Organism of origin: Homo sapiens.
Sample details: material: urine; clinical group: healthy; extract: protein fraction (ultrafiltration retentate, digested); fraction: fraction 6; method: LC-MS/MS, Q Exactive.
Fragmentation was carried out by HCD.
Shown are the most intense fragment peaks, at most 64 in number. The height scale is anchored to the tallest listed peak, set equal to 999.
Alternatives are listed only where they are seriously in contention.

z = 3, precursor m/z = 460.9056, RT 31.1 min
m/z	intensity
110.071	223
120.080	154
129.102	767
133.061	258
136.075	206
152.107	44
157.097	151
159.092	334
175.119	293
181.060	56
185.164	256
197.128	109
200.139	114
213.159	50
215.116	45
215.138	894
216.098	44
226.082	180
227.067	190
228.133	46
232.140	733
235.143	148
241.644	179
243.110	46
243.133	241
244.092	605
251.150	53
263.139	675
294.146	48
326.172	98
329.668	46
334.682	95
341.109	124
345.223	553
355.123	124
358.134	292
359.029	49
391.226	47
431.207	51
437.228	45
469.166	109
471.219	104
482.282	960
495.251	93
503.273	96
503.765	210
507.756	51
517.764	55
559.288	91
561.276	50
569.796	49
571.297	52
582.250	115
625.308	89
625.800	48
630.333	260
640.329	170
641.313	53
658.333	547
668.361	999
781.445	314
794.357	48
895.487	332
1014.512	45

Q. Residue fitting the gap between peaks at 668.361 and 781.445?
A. That is a gap of 113.084, so it matches leucine or isoleucine (L/I) (residue mass 113.084).

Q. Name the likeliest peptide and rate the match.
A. LEDQNLWHIGR
Confidence: 0.99
Next best: none

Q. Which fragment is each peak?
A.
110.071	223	imm. H
120.080	154	?
129.102	767	?
133.061	258	?
136.075	206	?
152.107	44	?
157.097	151	?
159.092	334	imm. W
175.119	293	y1
181.060	56	?
185.164	256	?
197.128	109	?
200.139	114	internal NL-CO
213.159	50	?
215.116	45	?
215.138	894	a2
216.098	44	internal DQ-CO
226.082	180	?
227.067	190	?
228.133	46	internal NL
232.140	733	y2
235.143	148	?
241.644	179	y4^2+
243.110	46	internal QN
243.133	241	b2
244.092	605	internal DQ
251.150	53	internal HI
263.139	675	?
294.146	48	?
326.172	98	y5-NH3^2+
329.668	46	?
334.682	95	y5^2+
341.109	124	?
345.223	553	y3
355.123	124	?
358.134	292	internal DQN
359.029	49	?
391.226	47	y6^2+
431.207	51	?
437.228	45	internal LWH
469.166	109	?
471.219	104	internal DQNL
482.282	960	y4
495.251	93	?
503.273	96	?
503.765	210	y8-NH3^2+
507.756	51	?
517.764	55	?
559.288	91	?
561.276	50	y9-NH3^2+
569.796	49	?
571.297	52	?
582.250	115	b5-H2O
625.308	89	y10-H2O^2+
625.800	48	y10-NH3^2+
630.333	260	?
640.329	170	?
641.313	53	?
658.333	547	?
668.361	999	y5
781.445	314	y6
794.357	48	?
895.487	332	y7
1014.512	45	?

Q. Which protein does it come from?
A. Nectin-4 (NECTIN4, Q96NY8), residues 253 to 263.